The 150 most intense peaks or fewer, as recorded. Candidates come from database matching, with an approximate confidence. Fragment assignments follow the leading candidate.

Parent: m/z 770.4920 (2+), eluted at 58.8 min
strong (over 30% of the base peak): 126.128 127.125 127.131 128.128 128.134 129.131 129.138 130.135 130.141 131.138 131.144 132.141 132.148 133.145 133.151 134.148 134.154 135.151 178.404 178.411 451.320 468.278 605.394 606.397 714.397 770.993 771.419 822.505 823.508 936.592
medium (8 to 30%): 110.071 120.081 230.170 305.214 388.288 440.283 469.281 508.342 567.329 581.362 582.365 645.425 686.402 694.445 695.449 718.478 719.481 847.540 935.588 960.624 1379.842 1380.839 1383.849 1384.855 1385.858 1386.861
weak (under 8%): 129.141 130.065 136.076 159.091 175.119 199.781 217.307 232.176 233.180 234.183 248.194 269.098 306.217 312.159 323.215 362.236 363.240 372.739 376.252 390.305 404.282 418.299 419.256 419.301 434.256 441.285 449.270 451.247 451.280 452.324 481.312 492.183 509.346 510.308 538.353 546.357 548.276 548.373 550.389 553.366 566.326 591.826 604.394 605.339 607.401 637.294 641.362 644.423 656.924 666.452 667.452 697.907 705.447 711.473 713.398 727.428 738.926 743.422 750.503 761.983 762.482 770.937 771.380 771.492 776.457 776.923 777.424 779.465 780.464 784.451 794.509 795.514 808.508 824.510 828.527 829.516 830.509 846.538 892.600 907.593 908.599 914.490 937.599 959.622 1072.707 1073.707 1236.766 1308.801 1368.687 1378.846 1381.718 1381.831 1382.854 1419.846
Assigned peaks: 451.320: y(1) +K[+304.2071]; 508.342: y(2) +G; 605.394: y(3) +P; 718.478: y(4) +L; 846.538: y(5) +Q; 959.622: y(6) +L; 1072.707: y(7) +L; 468.278: b(1) +[+304.2071]-Y; 581.362: b(2) +L; 694.445: b(3) +L; 822.505: b(4) +Q; 935.588: b(5) +L; 829.516: y(5)-NH3; 440.283: a(1); 553.366: a(2); 666.452: a(3); 794.509: a(4); 907.593: a(5); 761.983: prec-NH3²⁺; 136.076: immonium Y; 305.214: cleaved tag; 126.128: reporter ion; 127.125: reporter ion; 127.131: reporter ion; 128.128: reporter ion; 128.134: reporter ion; 129.131: reporter ion; 129.138: reporter ion; 129.141: reporter ion; 130.135: reporter ion; 130.141: reporter ion; 131.138: reporter ion; 131.144: reporter ion; 132.141: reporter ion; 132.148: reporter ion; 133.145: reporter ion; 133.151: reporter ion; 134.148: reporter ion; 134.154: reporter ion; 135.151: reporter ion; 306.217: cleaved tag isotope; 441.285: a(1) isotope; 452.324: y(1) isotope; 469.281: b(1) isotope; 509.346: y(2) isotope; 582.365: b(2) isotope; 606.397: y(3) isotope; 607.401: y(3) 2nd isotope; 667.452: a(3) isotope; 695.449: b(3) isotope; 762.482: prec-NH3²⁺ isotope; 908.599: a(5) isotope
What it could be: {"[+304.2071]-YLLQLPGK[+304.2071]": 0.99}
Formula: C61[13C]14H124N12[15N]4O17 | Bonds covered: 7 of 7 | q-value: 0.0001 | From protein: Geranylgeranyl pyrophosphate synthase (GGPS1, O95749) | Position in protein: 18-25 | Taxon: Homo sapiens | Precursor neutral mass: 1538.969 Da

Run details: Sample source (organism): Homo sapiens. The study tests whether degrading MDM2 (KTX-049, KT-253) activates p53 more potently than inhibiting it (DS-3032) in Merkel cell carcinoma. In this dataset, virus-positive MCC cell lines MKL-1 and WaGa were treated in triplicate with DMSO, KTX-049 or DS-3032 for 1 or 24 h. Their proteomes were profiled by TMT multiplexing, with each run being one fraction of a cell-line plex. enzyme=trypsin. Acquisition details: instrument Orbitrap Fusion Lumos, fragmentation HCD.